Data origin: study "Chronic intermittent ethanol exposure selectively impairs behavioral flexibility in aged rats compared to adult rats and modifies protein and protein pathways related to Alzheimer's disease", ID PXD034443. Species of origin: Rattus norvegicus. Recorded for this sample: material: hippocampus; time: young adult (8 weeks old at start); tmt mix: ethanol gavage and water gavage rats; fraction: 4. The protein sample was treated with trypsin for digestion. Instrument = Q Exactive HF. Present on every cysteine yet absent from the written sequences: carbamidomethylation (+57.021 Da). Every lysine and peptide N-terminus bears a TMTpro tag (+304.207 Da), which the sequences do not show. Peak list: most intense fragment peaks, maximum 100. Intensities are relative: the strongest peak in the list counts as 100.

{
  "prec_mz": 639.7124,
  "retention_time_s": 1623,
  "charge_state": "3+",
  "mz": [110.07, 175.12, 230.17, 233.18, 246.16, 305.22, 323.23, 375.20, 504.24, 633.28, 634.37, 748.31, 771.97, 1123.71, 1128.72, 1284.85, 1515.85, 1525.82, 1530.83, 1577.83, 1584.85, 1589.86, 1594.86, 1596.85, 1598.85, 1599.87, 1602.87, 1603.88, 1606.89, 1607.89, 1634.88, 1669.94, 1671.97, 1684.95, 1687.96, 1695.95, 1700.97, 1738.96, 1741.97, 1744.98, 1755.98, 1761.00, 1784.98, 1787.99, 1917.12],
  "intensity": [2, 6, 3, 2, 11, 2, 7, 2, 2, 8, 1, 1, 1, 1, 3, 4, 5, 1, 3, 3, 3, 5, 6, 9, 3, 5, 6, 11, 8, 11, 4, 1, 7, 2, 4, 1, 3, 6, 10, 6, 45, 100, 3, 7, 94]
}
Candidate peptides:
* KKDEEEAR, 0.90
Chemical formula: C64[13C]21H144N16[15N]6O26
Calculated monoisotopic mass: 1916.1149 Da
Share of listed intensity explained: 32%
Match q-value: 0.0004
Protein: mRNA export factor GLE1 (Gle1, Q4KLN4)
Taxon: Rattus norvegicus
Measured neutral mass: 1916.115 Da
Order taken from the database: K1-K2
Fragment annotation: precursor (1917.12); y2 (246.16); y5 (633.28); b6 (1671.97); y1 (175.12); b3 (1284.85); y3 (375.20); y4 (504.24); whole tag (305.22); y6 (748.31); b5++ (771.97)